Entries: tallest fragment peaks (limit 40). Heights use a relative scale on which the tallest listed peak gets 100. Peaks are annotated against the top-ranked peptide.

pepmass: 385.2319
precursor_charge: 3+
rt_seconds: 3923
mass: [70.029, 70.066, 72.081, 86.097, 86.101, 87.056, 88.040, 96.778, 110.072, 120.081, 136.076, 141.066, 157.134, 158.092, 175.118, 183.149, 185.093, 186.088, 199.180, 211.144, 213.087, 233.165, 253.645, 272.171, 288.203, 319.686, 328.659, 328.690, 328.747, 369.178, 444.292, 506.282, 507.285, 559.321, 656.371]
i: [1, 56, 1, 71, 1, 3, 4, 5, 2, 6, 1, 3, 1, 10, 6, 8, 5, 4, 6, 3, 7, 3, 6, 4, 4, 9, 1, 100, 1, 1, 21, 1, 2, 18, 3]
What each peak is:
- y1 +R, 175.12
- y6, 656.37
- y6++, 328.69
- y1-NH3, 158.09
- y6-H2O++, 319.69
- a2, 87.06
- int LP-CO, 183.15
- int LP, 211.14
- imm(P), 70.07
- imm(V), 72.08
- imm(L/I), 86.10
- imm(D), 88.04
Leading candidate: GGRVKDLPGVR - 45%

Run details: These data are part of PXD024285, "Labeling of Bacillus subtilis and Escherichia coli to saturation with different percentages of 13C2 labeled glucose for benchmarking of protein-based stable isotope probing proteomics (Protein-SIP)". Organisms in this study: Escherichia coli and Bacillus subtilis subsp. subtilis 6051-HGW. Conditions of this sample: strain: K12; material: cells; medium: M9 minimal medium with glucose; treatment: glucose-2-13C labeling; dose: 0% 13C2 glucose (natural abundance). The peptides come from proteins digested with trypsin. Fragmentation was carried out by HCD, with Q Exactive Plus as the instrument.